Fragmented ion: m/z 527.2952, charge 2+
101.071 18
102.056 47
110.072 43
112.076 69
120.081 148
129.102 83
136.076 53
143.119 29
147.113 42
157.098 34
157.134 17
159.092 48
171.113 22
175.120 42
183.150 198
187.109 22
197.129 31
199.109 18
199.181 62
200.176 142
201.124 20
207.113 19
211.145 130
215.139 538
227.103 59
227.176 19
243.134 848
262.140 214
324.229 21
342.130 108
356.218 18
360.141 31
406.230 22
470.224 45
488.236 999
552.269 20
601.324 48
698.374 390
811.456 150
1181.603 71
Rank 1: LELPIPEDK
How sure: almost certain, 99%
Molecular formula: C48H80N10O16 | Monoisotopic mass: 1052.5754 Da | Explained intensity: 81% | Bond coverage: 6 of 8 | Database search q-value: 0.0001 | Protein: Adapter protein MecA 1 (mecA, P37958) | Position in protein: 87-95 | Observed mass: 1052.576 Da | Residues whose order the peaks leave open: L1-E2, P6-E7
Fragment assignments:
101.071 18 ?
102.056 47 immonium E
110.072 43 ?
112.076 69 ?
120.081 148 ?
129.102 83 y1-18
136.076 53 ?
143.119 29 ?
147.113 42 y1
157.098 34 ?
157.134 17 ?
159.092 48 ?
171.113 22 ?
175.120 42 ?
183.150 198 internal-LP-28
187.109 22 ?
197.129 31 ?
199.109 18 internal-PE-28
199.181 62 ?
200.176 142 ?
201.124 20 ?
207.113 19 ?
211.145 130 internal-LP
215.139 538 a2
227.103 59 internal-PE
227.176 19 ?
243.134 848 b2
262.140 214 y2
324.229 21 internal-LPI
342.130 108 internal-PED
356.218 18 b3
360.141 31 ?
406.230 22 y7^2
470.224 45 y4-18
488.236 999 y4
552.269 20 internal-PIPED
601.324 48 y5
698.374 390 y6
811.456 150 y7
1181.603 71 ?

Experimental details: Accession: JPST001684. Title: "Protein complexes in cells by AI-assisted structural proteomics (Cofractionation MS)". Material from Bacillus subtilis subsp. subtilis str. 168 was analysed. The sample: strain: 168. Peptides were generated by digestion with trypsin. For these measurements the instrument was Q Exactive.